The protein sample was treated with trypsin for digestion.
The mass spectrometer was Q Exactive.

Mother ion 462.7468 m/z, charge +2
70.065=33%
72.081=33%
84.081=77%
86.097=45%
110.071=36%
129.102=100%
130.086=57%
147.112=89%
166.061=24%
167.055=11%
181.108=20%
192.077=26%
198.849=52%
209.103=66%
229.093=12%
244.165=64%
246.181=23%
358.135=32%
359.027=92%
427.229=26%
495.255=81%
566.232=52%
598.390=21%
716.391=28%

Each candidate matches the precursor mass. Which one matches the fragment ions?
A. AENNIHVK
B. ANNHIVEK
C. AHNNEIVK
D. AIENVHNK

C, peptide AHNNEIVK. Looking at matched b and y ions, we get 3 for A, 2 for B, 6 for C and 2 for D.

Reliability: near certain
Peak annotations: y1-H2O at 129.102, y1 at 147.112, imm. K-NH3 at 84.081, b2 at 209.103, y1-NH3 at 130.086, b5 at 566.232, imm. L/I at 86.097, imm. H at 110.071, imm. V at 72.081, internal NNE at 358.135, y6 at 716.391, y7²⁺ at 427.229, y2 at 246.181, a2 at 181.108, internal NN at 229.093